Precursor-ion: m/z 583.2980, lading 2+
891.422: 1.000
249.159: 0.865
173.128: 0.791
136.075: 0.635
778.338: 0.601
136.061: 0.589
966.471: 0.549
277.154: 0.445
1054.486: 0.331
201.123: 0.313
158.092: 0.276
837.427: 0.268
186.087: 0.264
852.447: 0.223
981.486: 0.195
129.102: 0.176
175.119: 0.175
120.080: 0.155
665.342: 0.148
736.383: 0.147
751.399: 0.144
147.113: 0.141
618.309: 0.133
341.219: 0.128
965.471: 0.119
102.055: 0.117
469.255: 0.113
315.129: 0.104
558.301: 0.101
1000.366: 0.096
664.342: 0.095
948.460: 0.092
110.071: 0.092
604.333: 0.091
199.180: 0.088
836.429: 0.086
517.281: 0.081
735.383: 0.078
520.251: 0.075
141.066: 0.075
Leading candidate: TVETAFDQVR
Reliability: high, 99%
Alternatives: none close
PTMs: none | Formula: C50H80N14O18 | Monoisotopic mass: 1164.5775 Da | Precursor error: +3.4 ppm | Share of listed intensity explained: 23% | Bond coverage: 6 of 9 | Order not shown by the fragments: T1-V2, D7-V9
Peak annotations:
a(2): 173.128
b(2): 201.123
y(1)-NH3: 158.092
y(1): 175.119
immonium F: 120.080
y(8): 965.471
immonium E: 102.055
y(5): 664.342
y(8)-NH3: 948.460
y(7): 836.429
y(4): 517.281
y(6): 735.383

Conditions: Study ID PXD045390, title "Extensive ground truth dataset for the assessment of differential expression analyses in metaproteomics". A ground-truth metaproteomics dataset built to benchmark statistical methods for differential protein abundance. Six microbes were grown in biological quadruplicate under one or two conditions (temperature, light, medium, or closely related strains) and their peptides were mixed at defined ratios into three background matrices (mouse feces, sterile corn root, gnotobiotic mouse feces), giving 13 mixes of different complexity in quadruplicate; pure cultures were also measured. Digest: trypsin. Instrument: Orbitrap Exploris 480, HCD.